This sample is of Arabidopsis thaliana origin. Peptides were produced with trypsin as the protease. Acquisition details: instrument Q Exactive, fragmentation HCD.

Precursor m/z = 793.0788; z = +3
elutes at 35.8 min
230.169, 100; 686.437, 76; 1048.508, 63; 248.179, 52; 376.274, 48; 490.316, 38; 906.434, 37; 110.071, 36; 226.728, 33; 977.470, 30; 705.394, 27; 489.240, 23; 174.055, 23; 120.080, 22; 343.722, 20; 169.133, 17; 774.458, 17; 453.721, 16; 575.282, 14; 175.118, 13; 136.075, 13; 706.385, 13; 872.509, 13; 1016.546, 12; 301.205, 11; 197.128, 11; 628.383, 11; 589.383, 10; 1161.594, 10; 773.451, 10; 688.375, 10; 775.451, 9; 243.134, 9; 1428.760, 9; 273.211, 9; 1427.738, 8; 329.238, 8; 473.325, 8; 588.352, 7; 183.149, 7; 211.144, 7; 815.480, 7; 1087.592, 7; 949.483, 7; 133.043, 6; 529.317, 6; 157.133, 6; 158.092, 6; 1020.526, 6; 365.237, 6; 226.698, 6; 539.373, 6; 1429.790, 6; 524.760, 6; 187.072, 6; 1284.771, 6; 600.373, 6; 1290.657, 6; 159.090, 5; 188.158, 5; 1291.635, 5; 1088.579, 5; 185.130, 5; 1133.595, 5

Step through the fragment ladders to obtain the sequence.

With a charge of 3+, the precursor at m/z 793.0788 amounts to 2376.215 Da as a neutral molecule.

In the y series, reading runs from the C-terminus and begins at water plus a proton (19.018):
y1 376.274: +357.256 = K(+229.16)
y2 490.316: +114.042 = N
y3 589.383: +99.067 = V
y4 686.437: +97.054 = P
y5 815.480: +129.043 = E
y6 872.509: +57.029 = G
y8 1016.546: +144.037 = possibly G + S
y9 1087.592: +71.046 = A
Step from the final y ion to the whole peptide (MH+): 1289.63 = a stretch that the mass alone does not identify

The b-ion series, read from the N-terminus, with a start of 1.007 (one proton):
b? 575.282: +574.275 = a stretch that the mass alone does not identify
b? 688.375: +113.093 = L/I
b? 906.434: +218.059 = possibly A + M(+15.99), or M + S
b? 977.470: +71.036 = A
b? 1048.508: +71.038 = A
b? 1161.594: +113.086 = L/I

The complement of y 1087.592 lies 129.04 from b 1161.594: E

What the steps support is <gap 574.275>L<gap 218.059>AALEA<gap 144.037>GEPVNK[TMT6plex]; they leave the rest open. Leu and Ile weigh the same, so both are written L.

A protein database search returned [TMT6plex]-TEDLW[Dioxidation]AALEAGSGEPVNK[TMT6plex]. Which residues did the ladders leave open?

- [TMT6plex]-TED: calculated 574.280, observed 574.275
- W[Dioxidation]: calculated 218.069, observed 218.059
- GS: calculated 144.053, observed 144.037
Total: 2376.221 Da calculated, 2376.215 Da from the precursor.

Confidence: good, 90%
Labelled peaks: {"159.09": "imm(W)", "230.17": "cleaved tag", "343.72": "y4++", "376.27": "y1", "490.32": "y2", "575.28": "b3", "589.38": "y3", "686.44": "y4", "688.38": "b4", "815.48": "y5", "872.51": "y6", "906.43": "b5", "949.48": "a6", "977.47": "b6", "1016.55": "y8", "1020.53": "a7", "1048.51": "b7", "1087.59": "y9", "1088.58": "y9 isotope", "1133.60": "a8", "1161.59": "b8"}